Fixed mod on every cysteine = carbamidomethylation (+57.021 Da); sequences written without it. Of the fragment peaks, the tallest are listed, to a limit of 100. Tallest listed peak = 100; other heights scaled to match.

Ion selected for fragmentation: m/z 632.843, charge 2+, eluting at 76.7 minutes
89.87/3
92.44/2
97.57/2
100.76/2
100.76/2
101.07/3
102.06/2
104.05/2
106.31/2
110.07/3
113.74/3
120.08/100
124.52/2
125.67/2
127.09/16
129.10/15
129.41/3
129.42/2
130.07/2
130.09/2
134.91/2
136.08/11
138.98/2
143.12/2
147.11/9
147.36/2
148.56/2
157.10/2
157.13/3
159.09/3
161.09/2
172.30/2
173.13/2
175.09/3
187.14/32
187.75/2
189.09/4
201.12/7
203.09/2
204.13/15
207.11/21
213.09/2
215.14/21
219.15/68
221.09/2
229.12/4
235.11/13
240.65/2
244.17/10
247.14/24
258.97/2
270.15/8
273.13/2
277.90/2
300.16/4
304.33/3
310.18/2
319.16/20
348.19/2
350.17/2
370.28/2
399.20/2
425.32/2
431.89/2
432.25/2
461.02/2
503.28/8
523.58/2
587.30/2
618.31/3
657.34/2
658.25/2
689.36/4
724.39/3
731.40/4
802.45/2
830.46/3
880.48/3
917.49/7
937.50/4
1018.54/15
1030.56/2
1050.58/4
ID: FVTSVLDALN(+0.98)GK, probability 99%
PTMs: deamidation on N10
Calculated monoisotopic mass: 1263.6711 Da
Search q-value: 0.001
Peaks accounted for:
* 120.08 = F immonium
* 219.15 = a2
* 247.14 = b2
* 319.16 = y3
* 1018.54 = y10
* 129.10 = y1-H2O
* 204.13 = y2
* 147.11 = y1
* 503.28 = y5
* 201.12 = VT internal
* 917.49 = y9
* 229.12 = LD internal
* 189.09 = TS internal
* 731.40 = y7
* 300.16 = LDA internal
* 830.46 = y8
* 618.31 = y6
* 348.19 = b3
* 432.25 = y4
* 130.09 = y1-NH3
* 161.09 = TS-CO internal
* 173.13 = VT-CO internal

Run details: The peptides result from digestion with trypsin. The instrument in this experiment was Q Exactive.